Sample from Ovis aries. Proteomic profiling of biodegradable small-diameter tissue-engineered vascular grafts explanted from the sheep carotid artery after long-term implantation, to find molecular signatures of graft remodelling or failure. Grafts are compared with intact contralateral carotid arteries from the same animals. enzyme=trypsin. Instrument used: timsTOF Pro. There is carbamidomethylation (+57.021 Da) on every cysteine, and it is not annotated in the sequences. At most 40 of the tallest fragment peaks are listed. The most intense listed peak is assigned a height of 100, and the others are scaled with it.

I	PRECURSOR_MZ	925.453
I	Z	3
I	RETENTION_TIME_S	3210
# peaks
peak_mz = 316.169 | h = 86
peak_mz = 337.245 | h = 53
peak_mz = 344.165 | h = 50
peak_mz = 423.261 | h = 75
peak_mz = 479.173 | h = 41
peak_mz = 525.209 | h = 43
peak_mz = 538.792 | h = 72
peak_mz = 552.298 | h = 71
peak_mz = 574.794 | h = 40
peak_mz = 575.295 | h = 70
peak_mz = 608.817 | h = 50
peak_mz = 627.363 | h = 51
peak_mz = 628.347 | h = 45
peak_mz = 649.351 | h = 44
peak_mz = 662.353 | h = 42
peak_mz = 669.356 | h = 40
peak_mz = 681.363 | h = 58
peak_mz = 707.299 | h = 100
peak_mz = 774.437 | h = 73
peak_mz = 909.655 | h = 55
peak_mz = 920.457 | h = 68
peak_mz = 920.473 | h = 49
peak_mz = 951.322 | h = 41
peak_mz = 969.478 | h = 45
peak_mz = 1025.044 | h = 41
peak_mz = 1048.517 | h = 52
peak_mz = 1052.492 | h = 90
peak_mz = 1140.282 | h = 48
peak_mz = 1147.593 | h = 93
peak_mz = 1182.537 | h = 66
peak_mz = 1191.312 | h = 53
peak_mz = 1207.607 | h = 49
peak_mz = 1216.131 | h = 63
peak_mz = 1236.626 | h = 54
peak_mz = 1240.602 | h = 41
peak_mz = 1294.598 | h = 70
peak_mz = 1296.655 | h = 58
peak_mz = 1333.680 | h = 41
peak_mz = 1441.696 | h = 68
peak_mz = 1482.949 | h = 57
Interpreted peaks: 707.299: b6, 1147.593: b10, 1052.492: y8, 316.169: a3, 423.261: y3, 552.298: y4, 1294.598: y10, 1441.696: y11, 344.165: b3, 969.478: y15-NH3^2, 662.353: y5-H2O, 1333.680: b11
Peptide matches:
  (+42.01)-AMVSEFLKQAWFIENEEQEYIK, very likely, 90%
Modifications: acetylation on the N-terminus
Elemental formula: C128H188N28O39S
Matched intensity: 36%
Precursor neutral mass: 2773.337 Da